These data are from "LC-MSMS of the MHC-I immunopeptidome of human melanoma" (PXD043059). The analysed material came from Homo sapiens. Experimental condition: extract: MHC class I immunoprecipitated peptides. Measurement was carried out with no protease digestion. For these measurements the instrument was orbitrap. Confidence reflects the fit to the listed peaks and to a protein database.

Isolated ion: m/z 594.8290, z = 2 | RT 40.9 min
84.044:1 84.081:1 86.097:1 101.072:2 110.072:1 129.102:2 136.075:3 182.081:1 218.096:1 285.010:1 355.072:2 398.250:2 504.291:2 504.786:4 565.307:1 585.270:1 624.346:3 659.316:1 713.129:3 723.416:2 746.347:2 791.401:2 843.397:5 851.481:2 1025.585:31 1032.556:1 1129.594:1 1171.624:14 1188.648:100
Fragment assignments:
84.044 immonium E-18
86.097 immonium L/I
101.072 immonium Q
136.075 immonium Y
182.081 y1
398.250 b3
504.291 b8^2
565.307 y4
624.346 b5
723.416 b6
791.401 y6
851.481 b7
1032.556 y8
1188.648 p
Interpretation: RLQPEVQRY
Confidence in the match: probable, 90%
Other candidates: -
Modifications: none; Elemental formula: C52H85N17O15; Theoretical neutral mass: 1187.6411 Da; Cleavages seen: 6 of 8; Source protein: TBC1 domain family member 24 (TBC1D24, Q9ULP9); Protein's organism: Homo sapiens; Measured neutral mass: 1187.643 Da; Order not fixed by the main ion series: L2-Q3, P4-E5